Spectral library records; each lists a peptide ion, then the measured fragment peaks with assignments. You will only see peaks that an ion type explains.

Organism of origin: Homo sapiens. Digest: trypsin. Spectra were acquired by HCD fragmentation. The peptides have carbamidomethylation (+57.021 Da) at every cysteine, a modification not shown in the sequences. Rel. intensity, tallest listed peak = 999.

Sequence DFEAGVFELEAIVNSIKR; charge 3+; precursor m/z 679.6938
picco 102.0555: 57 (imm(E))
picco 120.0810: 529 (imm(F))
picco 173.0924: 23 (internal EA-CO)
picco 175.1189: 145 (y1+)
picco 183.0766: 55 (internal EA-H2O)
picco 183.1126: 25 (internal SI-H2O)
picco 201.0875: 47 (internal EA)
picco 201.1240: 44 (internal SI)
picco 215.1398: 61 (internal EL-CO)
picco 225.1236: 23 (internal EL-H2O)
picco 228.1335: 43 (internal AGV)
picco 235.1076: 999 (a2+)
picco 243.1335: 66 (internal EL)
picco 245.0930: 33 (b2-H2O+)
picco 249.1232: 87 (internal FE-CO)
picco 258.1085: 45 (internal EAG)
picco 263.1025: 176 (b2+)
picco 277.1182: 212 (internal FE)
picco 303.2133: 29 (y2+)
picco 304.1664: 27 (internal GVF)
picco 314.1716: 45 (internal LEA)
picco 357.1771: 23 (internal EAGV)
picco 390.2033: 44 (internal FEL)
picco 392.1443: 68 (b3+)
picco 503.3311: 38 (y4+)
picco 571.8487: 22 (y10++)
picco 600.3481: 21 (y5-NH3+)
picco 617.3751: 132 (y5+)
picco 716.4415: 238 (y6+)
picco 829.5237: 151 (y7+)
picco 900.5626: 278 (y8+)
picco 1029.6052: 247 (y9+)
picco 1142.6879: 140 (y10+)
picco 1271.7375: 58 (y11+)
picco 1418.8018: 37 (y12+)
Confidence: confident

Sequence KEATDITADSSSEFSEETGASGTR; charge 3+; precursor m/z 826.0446
picco 120.0819: 292 (imm(F))
picco 175.1203: 46 (y1+)
picco 189.0884: 66 (internal TD-CO)
picco 199.0732: 71 (internal TD-H2O)
picco 217.0834: 164 (internal TD)
picco 288.1212: 69 (internal ATD)
picco 333.1905: 216 (y3+)
picco 364.1520: 57 (internal SEF)
picco 406.7132: 52 (b8-H2O++)
picco 420.2235: 433 (y4+)
picco 447.1746: 52 (internal SEET)
picco 473.2318: 51 (b9++)
picco 491.2610: 290 (y5+)
picco 493.1954: 50 (internal EFSE)
picco 516.7507: 52 (b10++)
picco 545.2628: 86 (b5+)
picco 548.2829: 999 (y6+)
picco 571.2594: 64 (y11++)
picco 594.7771: 47 (b12-H2O++)
picco 640.3301: 54 (b6-H2O+)
picco 649.3315: 928 (y7+)
picco 658.3492: 428 (b6+)
picco 759.3935: 157 (b7+)
picco 778.3743: 851 (y8+)
picco 830.4243: 216 (b8+)
picco 889.4134: 59 (y9-H2O+)
picco 890.3989: 62 (y9-NH3+)
picco 907.4182: 520 (y9+)
picco 945.4635: 291 (b9+)
picco 976.4431: 77 (y10-H2O+)
picco 994.4501: 981 (y10+)
picco 1032.4907: 70 (b10+)
picco 1101.5105: 68 (b11-H2O+)
picco 1119.5281: 160 (b11+)
picco 1123.5037: 58 (y11-H2O+)
picco 1141.5187: 529 (y11+)
picco 1206.5509: 81 (b12+)
picco 1252.5541: 61 (y12-H2O+)
picco 1270.5664: 82 (y12+)
picco 1335.6063: 315 (b13+)
picco 1482.6826: 76 (b14+)
Confidence: confident